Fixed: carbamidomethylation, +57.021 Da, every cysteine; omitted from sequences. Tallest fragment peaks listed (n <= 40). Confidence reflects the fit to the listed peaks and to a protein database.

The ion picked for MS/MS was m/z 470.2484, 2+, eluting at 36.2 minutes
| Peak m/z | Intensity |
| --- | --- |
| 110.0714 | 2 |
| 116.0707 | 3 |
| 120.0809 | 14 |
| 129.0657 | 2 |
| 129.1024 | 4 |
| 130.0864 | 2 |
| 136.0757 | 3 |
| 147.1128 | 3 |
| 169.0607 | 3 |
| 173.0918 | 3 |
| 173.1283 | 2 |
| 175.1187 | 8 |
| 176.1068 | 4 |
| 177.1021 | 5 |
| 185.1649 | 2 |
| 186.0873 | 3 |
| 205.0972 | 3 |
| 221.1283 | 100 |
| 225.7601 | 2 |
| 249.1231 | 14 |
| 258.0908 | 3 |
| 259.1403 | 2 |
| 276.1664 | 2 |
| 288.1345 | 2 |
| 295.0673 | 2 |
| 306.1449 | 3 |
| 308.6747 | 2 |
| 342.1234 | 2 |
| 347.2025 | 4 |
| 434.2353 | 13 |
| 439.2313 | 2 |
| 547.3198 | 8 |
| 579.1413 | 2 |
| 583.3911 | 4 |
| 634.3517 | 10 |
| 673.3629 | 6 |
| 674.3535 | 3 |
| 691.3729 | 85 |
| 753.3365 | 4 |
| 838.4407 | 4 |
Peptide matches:
* TFGSLSATR - 0.99
Formula: C40H66N12O14
Error: +0.1 ppm
Intensity explained: 84%
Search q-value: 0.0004
Residues the ladder does not order: none
Peak assignments: 175.12 = y1 | 276.17 = y2 | 347.20 = y3 | 434.24 = y4 | 547.32 = y5 | 634.35 = y6 | 691.37 = y7 | 838.44 = y8 | 249.12 = b2 | 306.14 = b3 | 259.14 = y2-NH3 | 308.67 = y6-H2O 2+ | 673.36 = y7-H2O | 288.13 = b3-H2O | 221.13 = a2 | 173.09 = internal-AT | 177.10 = internal-FG-CO | 205.10 = internal-FG | 120.08 = immonium F

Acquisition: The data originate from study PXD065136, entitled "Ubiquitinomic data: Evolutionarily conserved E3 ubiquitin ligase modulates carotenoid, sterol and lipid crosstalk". Species: Phaffia rhodozyma. Sample conditions: strain: CBS 6938; material: cells; time: 12 h culture; extract: K-ε-GG ubiquitin remnant peptide enrichment. Proteins were digested with trypsin. Fragmentation: HCD; instrument: Q Exactive HF-X.